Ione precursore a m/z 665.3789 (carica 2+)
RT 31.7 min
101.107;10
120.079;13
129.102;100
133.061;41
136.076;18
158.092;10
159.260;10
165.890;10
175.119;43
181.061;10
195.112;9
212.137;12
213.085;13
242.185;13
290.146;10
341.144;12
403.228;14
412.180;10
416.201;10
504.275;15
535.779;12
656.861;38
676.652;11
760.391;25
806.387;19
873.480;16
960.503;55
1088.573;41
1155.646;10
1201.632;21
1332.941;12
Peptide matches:
1. KLQSLQQTLDR (99%)
Modifications: none | Chemical formula: C56H100N18O19 | Theoretical neutral mass: 1328.7412 Da | Precursor error: +1.5 ppm | Cleavages seen: 9 of 10 | Protein: Cubilin (CUBN, F1MKV7) | Position in protein: 120-130 | Species: Bos taurus | Precursor neutral mass: 1328.743 Da
Fragment ions: 960.503 y8 | 175.119 y1 | 1088.573 y9 | 656.861 precursor-NH3++ | 760.391 y6 | 1201.632 y10 | 873.480 y7 | 504.275 y4 | 403.228 y3 | 242.185 b2 | 535.779 y9-H2O++ | 1155.646 b10 | 158.092 y1-NH3 | 101.107 a1 | 290.146 y2

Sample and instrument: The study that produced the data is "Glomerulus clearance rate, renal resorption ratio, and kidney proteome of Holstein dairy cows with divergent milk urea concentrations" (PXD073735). Sample organism: Bos taurus. Recorded for this sample: strain: German Holstein; material: kidney cortex and medulla; medium: total mixed ration, 15% crude protein. The protease used was trypsin. Note that the instrument was Q Exactive HF.